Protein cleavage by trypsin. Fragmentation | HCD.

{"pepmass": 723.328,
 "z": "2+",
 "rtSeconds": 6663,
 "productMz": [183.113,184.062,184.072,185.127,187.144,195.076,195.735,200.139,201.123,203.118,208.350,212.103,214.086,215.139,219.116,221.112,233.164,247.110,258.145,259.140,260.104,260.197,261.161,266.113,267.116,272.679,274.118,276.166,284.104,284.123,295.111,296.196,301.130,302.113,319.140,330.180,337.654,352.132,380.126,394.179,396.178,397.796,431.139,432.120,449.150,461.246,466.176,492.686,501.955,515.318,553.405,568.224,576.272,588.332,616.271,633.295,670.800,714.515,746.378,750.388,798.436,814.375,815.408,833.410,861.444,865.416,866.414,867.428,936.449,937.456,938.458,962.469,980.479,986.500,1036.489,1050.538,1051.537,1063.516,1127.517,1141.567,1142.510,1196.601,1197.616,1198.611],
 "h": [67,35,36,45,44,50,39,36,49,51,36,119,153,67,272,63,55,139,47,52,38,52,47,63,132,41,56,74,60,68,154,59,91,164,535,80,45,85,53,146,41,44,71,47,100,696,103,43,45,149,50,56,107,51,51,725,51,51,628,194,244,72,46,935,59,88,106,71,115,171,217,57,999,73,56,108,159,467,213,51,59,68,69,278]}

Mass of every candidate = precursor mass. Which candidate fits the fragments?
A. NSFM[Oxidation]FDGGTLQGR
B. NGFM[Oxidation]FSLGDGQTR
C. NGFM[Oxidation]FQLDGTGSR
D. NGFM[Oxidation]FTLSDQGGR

NGFM[Oxidation]FSLGDGQTR, candidate B. A count of matched b and y ions gives 0 for A, 10 for B, 5 for C and 5 for D.

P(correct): 99%
Identified fragments:
276.166  y2
461.246  y4
576.272  y5
633.295  y6
746.378  y7
833.410  y8
980.479  y9
1127.517  y10
319.140  b3
466.176  b4
259.140  y2-NH3
616.271  y6-NH3
962.469  y9-H2O
1063.516  y10-CH4SO
301.130  b3-H2O
302.113  b3-NH3
449.150  b4-NH3
183.113  internal SL-H2O
201.123  internal SL
258.145  internal SLG
267.116  internal FM[Oxidation]-CO
295.111  internal FM[Oxidation]
352.132  internal GFM[Oxidation]
Another precursor seems to contribute: M[Oxidation]VFIADYGAGNLR (2+, m/z 721.86): b2 247.110, b3 394.179, y7 750.388, y8 865.416, y9 936.449, y11 1196.601